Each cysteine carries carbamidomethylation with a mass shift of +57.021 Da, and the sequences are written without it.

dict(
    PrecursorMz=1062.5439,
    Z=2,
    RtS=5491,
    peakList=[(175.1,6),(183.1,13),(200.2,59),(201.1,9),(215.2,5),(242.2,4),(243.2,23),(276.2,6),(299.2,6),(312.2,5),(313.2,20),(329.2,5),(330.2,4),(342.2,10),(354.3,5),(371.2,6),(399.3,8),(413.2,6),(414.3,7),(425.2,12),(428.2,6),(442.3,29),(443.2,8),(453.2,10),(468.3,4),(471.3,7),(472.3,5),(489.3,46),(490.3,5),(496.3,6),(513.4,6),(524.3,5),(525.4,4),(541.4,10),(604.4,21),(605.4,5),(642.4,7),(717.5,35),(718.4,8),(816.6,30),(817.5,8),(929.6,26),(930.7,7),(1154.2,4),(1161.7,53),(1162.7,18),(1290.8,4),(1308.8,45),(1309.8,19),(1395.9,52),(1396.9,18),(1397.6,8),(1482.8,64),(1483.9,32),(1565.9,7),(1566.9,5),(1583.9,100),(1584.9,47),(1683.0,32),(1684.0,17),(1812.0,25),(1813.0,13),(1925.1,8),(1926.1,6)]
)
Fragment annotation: 175.1 = y1 +R | 276.2 = y2 +T | 489.3 = y4 +NV | 604.4 = y5 +D | 717.5 = y6 +I | 816.6 = y7 +V | 929.6 = y8 +L | 1161.7 = y10 +TM | 1308.8 = y11 +F | 1395.9 = y12 +S | 1482.8 = y13 +S | 1583.9 = y14 +T | 1683.0 = y15 +V | 1812.0 = y16 +E | 1925.1 = y17 +I | 200.2 = b2 +AQ | 313.2 = b3 +I | 442.3 = b4 +E | 541.4 = b5 +V | 642.4 = b6 +T | 471.3 = y4-H2O | 1565.9 = y14-H2O | 183.1 = b2-NH3 | 425.2 = b4-NH3 | 524.3 = b5-NH3 | 414.3 = a4 | 513.4 = a5 | 443.2 = b4 13C | 490.3 = y4 13C | 605.4 = y5 13C | 718.4 = y6 13C | 817.5 = y7 13C | 930.7 = y8 13C | 1162.7 = y10 13C | 1309.8 = y11 13C | 1396.9 = y12 13C | 1483.9 = y13 13C | 1584.9 = y14 13C | 1684.0 = y15 13C | 1813.0 = y16 13C | 1926.1 = y17 13C
Suggested sequence: AQIEVTSSFTMLVIDNVTR
Chance of being right: 90%
Alternative assignments: none
Mods: none
Formula: C92H154N24O31S
Intensity explained: 86%
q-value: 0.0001
Organism: Homo sapiens
Order not shown by the fragments: A1-Q2, T10-M11, N16-V17

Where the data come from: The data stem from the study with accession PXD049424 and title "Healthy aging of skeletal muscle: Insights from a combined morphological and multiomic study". Sample species: Homo sapiens. Peptides were generated by digestion with trypsin. How were the spectra acquired? On Orbitrap Fusion Lumos, using HCD. Fragment masses are of low resolution, good to about 0.5 m/z.